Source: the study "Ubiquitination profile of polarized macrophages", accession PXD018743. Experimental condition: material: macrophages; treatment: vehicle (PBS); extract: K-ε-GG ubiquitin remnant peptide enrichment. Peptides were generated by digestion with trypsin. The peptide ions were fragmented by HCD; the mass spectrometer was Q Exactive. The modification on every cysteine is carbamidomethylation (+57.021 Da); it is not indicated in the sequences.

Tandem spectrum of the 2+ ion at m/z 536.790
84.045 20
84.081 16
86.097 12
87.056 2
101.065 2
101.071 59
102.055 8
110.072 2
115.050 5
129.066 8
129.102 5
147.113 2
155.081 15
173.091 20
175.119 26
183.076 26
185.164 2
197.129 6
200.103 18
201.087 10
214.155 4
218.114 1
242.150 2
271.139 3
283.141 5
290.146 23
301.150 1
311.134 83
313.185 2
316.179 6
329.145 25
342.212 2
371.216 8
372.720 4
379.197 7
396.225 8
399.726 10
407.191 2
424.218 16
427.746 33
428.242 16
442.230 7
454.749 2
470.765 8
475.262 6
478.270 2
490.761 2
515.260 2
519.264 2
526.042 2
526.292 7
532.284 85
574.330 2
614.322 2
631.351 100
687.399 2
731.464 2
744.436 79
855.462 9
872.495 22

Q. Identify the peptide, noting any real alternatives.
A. EAQLVK(gg)DR (prob. 99%)

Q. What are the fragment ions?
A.
- immonium E-H2O, 84.045
- immonium L/I, 86.097
- immonium Q, 101.071
- a1+, 102.055
- a2+, 173.091
- y1+, 175.119
- b2-H2O+, 183.076
- int AQ, 200.103
- b2+, 201.087
- int QL-CO, 214.155
- int QL, 242.150
- y2+, 290.146
- a3+, 301.150
- b3-H2O+, 311.134
- int AQL, 313.185
- y4++, 316.179
- b3+, 329.145
- int VK(gg), 342.212
- y5++, 372.720
- b4-H2O+, 424.218
- y6-H2O++, 427.746
- y6-NH3++, 428.242
- b4+, 442.230
- y3-NH3+, 515.260
- y3+, 532.284
- y4-NH3+, 614.322
- y4+, 631.351
- y5+, 744.436
- y6-NH3+, 855.462
- y6+, 872.495

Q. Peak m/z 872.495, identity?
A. At m/z 872.495: y6+, corresponding to the last 6 residues (QLVKDR), charge 1+.

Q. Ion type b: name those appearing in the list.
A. b2, b3 and b4.

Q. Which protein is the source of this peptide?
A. Solute carrier family 12 member 6 (Slc12a6, Q924N4), residues 1014 to 1021; the same sequence is also encoded elsewhere (other genes: 2).

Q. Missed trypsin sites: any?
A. No, none.